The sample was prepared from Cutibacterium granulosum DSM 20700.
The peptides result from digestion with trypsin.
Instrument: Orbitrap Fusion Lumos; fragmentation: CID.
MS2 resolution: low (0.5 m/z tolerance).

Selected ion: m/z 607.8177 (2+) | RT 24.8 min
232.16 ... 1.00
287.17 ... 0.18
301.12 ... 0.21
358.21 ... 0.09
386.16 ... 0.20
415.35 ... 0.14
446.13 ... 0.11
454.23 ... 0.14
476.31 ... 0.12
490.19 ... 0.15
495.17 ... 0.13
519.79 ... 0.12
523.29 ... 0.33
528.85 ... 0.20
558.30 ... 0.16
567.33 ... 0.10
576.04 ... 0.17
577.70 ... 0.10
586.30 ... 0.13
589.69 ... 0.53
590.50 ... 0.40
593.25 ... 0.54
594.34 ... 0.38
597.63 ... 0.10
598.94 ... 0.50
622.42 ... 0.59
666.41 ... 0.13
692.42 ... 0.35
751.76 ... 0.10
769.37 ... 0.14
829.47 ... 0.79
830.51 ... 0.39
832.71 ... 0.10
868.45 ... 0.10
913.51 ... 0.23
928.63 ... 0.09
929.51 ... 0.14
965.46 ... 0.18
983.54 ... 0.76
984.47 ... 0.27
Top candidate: ASQVHVFVDGR
Assignment confidence: 0.99
Precursor error: +0.4 ppm
Intensity explained: 66%
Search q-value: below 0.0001
Source protein: Cysteine desulfurase (sufC, U1FFP1)
Residues: 216-226
Organism: Cutibacterium granulosum
Measured neutral mass: 1213.621 Da
Residues the ladder does not order: A1-S2, G10-R11
Matched peaks:
- 232.16: y2
- 446.13: y4
- 593.25: y5
- 692.42: y6
- 829.47: y7
- 415.35: y7^2
- 928.63: y8
- 528.85: y9^2
- 287.17: b3
- 386.16: b4
- 523.29: b5
- 622.42: b6
- 769.37: b7
- 868.45: b8
- 983.54: b9
- 965.46: b9-H2O
- 358.21: a4
- 598.94: p-H2O^2
- 830.51: y7 M+1
- 984.47: b9 M+1